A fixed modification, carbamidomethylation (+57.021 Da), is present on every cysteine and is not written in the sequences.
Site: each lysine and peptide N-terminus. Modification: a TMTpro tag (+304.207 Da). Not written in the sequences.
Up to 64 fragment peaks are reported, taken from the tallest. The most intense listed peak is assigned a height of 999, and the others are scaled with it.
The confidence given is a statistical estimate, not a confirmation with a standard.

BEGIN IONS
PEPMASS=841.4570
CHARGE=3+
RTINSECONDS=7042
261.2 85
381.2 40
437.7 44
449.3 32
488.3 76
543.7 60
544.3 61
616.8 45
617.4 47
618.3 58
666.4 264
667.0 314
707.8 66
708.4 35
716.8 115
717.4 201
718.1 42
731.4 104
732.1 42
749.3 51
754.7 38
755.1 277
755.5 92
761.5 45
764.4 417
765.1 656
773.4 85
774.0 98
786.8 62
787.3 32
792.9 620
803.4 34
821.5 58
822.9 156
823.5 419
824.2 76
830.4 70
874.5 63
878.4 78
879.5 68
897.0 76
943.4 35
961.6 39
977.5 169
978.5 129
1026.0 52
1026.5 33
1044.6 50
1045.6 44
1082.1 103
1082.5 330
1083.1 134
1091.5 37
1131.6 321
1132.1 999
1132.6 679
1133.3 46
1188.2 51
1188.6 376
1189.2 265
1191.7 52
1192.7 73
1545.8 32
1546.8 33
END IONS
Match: AGDAAALTEQVTIVFEELVIE - 90%
Mods: only the fixed ones | Chemical formula: C107[13C]7H185N23[15N]2O38 | Calculated mass: 2521.3488 Da | Intensity explained: 38% | Taxon: Streptomyces formicae | Observed mass: 2521.349 Da
Ions assigned: y(2) at 261.2, b(10)²⁺ at 616.8, b(11)²⁺ at 666.4, b(12)²⁺ at 716.8, y(6) at 731.4, b(6) at 761.5, b(13)-H2O²⁺ at 764.4, b(13)²⁺ at 773.4, b(14)²⁺ at 822.9, b(7) at 874.5, y(7) at 878.4, y(8) at 977.5, y(8) 13C at 978.5, b(18)²⁺ at 1082.5, b(19)²⁺ at 1132.1, b(20)²⁺ at 1188.6, y(10) at 1191.7, b(13) at 1545.8, b(13) 13C at 1546.8

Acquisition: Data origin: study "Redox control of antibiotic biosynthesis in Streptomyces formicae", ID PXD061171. Organism of origin: Streptomyces formicae. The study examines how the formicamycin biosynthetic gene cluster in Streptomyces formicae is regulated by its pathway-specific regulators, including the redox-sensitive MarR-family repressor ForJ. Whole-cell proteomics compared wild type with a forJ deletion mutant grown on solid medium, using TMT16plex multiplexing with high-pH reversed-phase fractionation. Recorded for this sample: material: whole-cell biomass; medium: SFM agar; time: 5 days growth. The protein sample was treated with trypsin for digestion. Tandem mass spectra were obtained on Orbitrap Eclipse by means of CID fragmentation. Expect fragment mass errors of up to 0.5 m/z.